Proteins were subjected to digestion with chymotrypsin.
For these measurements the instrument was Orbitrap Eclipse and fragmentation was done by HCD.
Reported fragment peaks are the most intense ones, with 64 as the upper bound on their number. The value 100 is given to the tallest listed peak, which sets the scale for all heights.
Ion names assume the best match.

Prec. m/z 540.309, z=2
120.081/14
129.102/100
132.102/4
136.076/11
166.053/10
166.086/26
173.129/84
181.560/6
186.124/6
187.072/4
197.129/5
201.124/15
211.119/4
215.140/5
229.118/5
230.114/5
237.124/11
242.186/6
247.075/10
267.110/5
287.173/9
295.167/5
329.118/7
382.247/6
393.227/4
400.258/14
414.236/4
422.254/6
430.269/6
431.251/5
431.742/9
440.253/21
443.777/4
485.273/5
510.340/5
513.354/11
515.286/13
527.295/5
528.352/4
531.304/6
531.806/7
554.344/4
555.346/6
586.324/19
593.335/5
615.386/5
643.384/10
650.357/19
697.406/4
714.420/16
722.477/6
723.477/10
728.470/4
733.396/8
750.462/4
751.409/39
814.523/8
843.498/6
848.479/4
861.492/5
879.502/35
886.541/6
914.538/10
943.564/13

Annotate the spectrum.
{"166.09": "y1+ +F", "237.12": "y2+ +A", "593.34": "y5+ +KLD", "650.36": "y6+ +G", "751.41": "y7+ +T", "879.50": "y8+ +K", "440.25": "y8++", "201.12": "b2+ +SL", "430.27": "b4+ +KT", "615.39": "b6+ +GK", "728.47": "b7+ +L", "843.50": "b8+ +D", "422.25": "b8++", "914.54": "b9+ +A", "733.40": "y7-H2O+", "861.49": "y8-H2O+", "431.25": "y8-H2O++", "431.74": "y8-NH3++", "173.13": "a2+", "886.54": "a9+", "531.30": "p-H2O++", "531.81": "p-NH3++", "186.12": "int GK", "187.07": "int DA", "229.12": "int LD", "242.19": "int LK", "287.17": "int KTG", "400.26": "int LKTG", "414.24": "int GKLD", "120.08": "imm. F"}

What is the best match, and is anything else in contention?
* SLKTGKLDAF	very high

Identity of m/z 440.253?
The signal at m/z 440.253 corresponds to y8++, namely the last 8 residues (KTGKLDAF), charge 2+.

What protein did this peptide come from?
Glutamate receptor ionotropic, NMDA 2A (GRIN2A, Q12879), residues 719 to 728 (other genes whose proteins hold it: 1).